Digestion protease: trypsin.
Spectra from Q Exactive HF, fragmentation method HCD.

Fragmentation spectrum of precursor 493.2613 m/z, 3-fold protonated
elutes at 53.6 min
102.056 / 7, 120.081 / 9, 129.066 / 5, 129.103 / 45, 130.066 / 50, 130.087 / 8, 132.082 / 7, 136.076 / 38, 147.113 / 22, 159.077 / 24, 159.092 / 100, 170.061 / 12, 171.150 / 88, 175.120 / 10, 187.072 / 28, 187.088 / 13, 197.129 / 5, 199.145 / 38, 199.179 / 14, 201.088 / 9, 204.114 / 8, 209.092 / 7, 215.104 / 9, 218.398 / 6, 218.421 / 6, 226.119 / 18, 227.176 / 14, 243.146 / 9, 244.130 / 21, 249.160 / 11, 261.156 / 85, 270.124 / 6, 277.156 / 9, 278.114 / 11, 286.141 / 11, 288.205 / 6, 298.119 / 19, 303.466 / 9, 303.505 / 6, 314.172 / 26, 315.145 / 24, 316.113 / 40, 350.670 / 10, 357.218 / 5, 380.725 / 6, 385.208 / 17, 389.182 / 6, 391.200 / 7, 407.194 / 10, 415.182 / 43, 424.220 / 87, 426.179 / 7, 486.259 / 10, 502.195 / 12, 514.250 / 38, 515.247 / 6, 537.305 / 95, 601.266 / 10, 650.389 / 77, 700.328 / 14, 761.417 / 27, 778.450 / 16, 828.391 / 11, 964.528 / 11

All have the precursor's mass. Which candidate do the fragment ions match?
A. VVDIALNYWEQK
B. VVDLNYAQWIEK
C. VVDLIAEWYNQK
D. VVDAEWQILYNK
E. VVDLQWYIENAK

Answer: D
Matched b and y ions by option: 3 for A, 3 for B, 3 for C, 13 for D and 3 for E.

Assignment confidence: 0.99
Ions assigned:
102.06,immonium E
129.10,y1-H2O
130.09,y1-NH3
136.08,immonium Y
147.11,y1
159.08,DA-CO internal
159.09,immonium W
171.15,a2
187.07,DA internal
199.15,b2
199.18,IL-CO internal
201.09,AE internal
215.10,VD internal
227.18,IL internal
243.15,y2-H2O
244.13,y2-NH3
249.16,LY-CO internal
261.16,y2
277.16,LY internal
278.11,YN internal
286.14,VDA internal
314.17,b3
315.15,WQ internal
316.11,DAE internal
385.21,b4
391.20,LYN internal
407.19,y3-NH3
415.18,VDAE internal
424.22,y3
486.26,a5
502.20,DAEW internal
514.25,b5
537.31,y4
650.39,y5
700.33,b6
761.42,y6-NH3
778.45,y6
828.39,b7
964.53,y7